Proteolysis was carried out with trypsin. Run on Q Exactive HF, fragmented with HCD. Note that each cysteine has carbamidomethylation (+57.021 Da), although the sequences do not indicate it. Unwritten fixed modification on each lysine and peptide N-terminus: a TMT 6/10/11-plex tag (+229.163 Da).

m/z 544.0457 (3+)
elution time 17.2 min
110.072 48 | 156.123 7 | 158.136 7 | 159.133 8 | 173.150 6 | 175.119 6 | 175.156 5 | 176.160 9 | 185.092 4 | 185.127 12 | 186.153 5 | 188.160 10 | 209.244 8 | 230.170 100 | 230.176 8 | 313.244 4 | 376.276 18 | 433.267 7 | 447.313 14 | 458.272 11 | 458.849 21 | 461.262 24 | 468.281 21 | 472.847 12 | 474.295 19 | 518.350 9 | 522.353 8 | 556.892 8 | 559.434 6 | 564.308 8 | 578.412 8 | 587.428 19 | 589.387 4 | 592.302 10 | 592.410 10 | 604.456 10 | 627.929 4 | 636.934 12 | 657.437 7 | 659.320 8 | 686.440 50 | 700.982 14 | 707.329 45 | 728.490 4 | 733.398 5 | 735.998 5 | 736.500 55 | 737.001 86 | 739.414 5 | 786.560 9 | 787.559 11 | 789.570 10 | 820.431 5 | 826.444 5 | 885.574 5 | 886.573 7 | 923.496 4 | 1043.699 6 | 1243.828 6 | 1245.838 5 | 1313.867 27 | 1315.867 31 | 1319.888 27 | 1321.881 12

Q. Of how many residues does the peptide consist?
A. 7 residues.

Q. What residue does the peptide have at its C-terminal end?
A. Lysine [K].

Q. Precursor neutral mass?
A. (m/z − 1.00728) × 3 = 1629.115 Da.

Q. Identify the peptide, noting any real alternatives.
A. KKPAAAK, 0.99

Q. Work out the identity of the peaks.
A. {"y1": 376.276, "y2": 447.313, "y3": 518.350, "y4": 589.387, "y5": 686.440, "y6": 1043.699, "y6 2+": 522.353, "b1": 587.428, "b2 2+": 472.847, "b4 2+": 556.892, "b5 2+": 592.410, "b6 2+": 627.929, "a1": 559.434, "intact tag": 230.170}